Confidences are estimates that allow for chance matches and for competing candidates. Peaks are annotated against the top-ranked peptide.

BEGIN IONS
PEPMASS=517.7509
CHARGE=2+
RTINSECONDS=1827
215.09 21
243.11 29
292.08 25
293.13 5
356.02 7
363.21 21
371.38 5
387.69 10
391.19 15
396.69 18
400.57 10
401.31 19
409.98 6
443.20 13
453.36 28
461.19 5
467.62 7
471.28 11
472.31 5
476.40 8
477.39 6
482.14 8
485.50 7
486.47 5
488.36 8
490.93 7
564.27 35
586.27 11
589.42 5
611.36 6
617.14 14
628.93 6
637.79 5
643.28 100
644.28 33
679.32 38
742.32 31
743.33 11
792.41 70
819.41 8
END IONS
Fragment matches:
* 564.27 = y5
* 679.32 = y6 +D
* 792.41 = y7 +L
* 396.69 = y7^2+
* 461.19 = y8^2+ +E
* 243.11 = b2 +LE
* 471.28 = b4 +LD
* 387.69 = y7-H2O^2+
* 453.36 = b4-H2O
* 215.09 = a2
What it could be:
* LELDGGQM[Oxidation]R [0.98]
Mods: oxidation on M8
Elemental formula: C41H71N13O16S
Cleavages seen: 4 of 8

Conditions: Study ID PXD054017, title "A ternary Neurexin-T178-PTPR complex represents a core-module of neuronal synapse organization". The study covers Mus musculus and Rattus norvegicus. Sample details: material: brain membrane fraction; treatment: affinity purification with anti-NRX1-3; method: Orbitrap Elite, CID top10. Protein cleavage by trypsin. Peptide fragmentation: CID. Expect fragment mass errors of up to 0.5 m/z.